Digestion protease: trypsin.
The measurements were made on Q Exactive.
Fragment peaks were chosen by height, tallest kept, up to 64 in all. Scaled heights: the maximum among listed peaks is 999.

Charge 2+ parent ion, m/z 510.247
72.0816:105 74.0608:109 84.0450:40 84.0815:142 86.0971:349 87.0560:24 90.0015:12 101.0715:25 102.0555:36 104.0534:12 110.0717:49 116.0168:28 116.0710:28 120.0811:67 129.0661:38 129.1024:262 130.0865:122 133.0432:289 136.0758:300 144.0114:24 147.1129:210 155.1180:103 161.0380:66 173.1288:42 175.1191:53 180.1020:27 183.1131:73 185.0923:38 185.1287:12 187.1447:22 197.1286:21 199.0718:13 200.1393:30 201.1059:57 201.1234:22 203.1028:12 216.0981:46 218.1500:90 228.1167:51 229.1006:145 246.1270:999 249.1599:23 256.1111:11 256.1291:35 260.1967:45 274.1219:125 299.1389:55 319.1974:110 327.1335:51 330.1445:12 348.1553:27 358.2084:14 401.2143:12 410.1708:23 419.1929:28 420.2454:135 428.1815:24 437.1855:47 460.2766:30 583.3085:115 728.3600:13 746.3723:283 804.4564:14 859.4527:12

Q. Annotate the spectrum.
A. 147.11 y1, 218.15 y2, 319.20 y3, 420.25 y4, 583.31 y5, 746.37 y6, 859.45 y7, 274.12 b2, 437.19 b3, 129.10 y1-H2O, 130.09 y1-NH3, 200.14 y2-H2O, 201.12 y2-NH3, 728.36 y6-H2O, 256.11 b2-H2O, 133.04 a1, 246.13 a2, 185.09 internal TT-H2O, 203.10 internal TT, 299.14 internal YY-CO, 327.13 internal YY, 410.17 internal YYT-H2O, 428.18 internal YYT, 74.06 immonium T, 84.08 immonium K-NH3, 86.10 immonium L/I, 136.08 immonium Y

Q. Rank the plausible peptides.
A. {"C(+57.02)LYYTTAK": "99%"}

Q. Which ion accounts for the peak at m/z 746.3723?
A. The signal at m/z 746.3723 is annotated y6: the last 6 residues (YYTTAK), charge 1+.

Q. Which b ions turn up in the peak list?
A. b2 and b3.